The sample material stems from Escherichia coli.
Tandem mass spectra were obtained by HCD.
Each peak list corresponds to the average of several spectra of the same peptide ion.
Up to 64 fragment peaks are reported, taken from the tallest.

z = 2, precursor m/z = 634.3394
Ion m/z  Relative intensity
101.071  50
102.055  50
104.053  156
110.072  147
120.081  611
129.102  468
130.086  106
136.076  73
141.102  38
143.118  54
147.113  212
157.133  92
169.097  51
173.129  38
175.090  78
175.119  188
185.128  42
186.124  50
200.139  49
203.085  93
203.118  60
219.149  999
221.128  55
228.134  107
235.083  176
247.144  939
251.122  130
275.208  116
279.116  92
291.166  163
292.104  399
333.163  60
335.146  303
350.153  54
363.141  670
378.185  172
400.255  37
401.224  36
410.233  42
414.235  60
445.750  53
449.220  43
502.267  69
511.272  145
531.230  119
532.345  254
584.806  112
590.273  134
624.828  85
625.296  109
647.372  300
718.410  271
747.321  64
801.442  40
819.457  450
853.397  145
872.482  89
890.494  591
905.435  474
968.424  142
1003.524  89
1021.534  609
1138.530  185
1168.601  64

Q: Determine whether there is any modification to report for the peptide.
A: Yes, the peptide has deamidation on N7.

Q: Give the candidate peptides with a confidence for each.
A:
  VFMATAN(+0.98)GTVKK (very high)

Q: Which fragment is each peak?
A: 147.11 -> y1, 275.21 -> y2, 532.35 -> y5, 647.37 -> y6, 718.41 -> y7, 819.46 -> y8, 410.23 -> y8++, 890.49 -> y9, 445.75 -> y9++, 1021.53 -> y10, 511.27 -> y10++, 1168.60 -> y11, 584.81 -> y11++, 247.14 -> b2, 378.19 -> b3, 449.22 -> b4, 129.10 -> y1-H2O, 130.09 -> y1-NH3, 801.44 -> y8-H2O, 401.22 -> y8-H2O++, 872.48 -> y9-H2O, 1003.52 -> y10-H2O, 502.27 -> y10-H2O++, 219.15 -> a2, 175.09 -> int. MA-CO, 203.09 -> int. MA, 251.12 -> int. FM-CO, 279.12 -> int. FM, 350.15 -> int. FMA, 104.05 -> Imm-M, 120.08 -> Imm-F

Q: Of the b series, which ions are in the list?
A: b2, b3 and b4.

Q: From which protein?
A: DNA gyrase subunit A (gyrA, P0AES4), residues 646 to 657.

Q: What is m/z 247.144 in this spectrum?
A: The peak at m/z 247.144 is assigned to b2, which represents the first 2 residues (VF), charge 1+.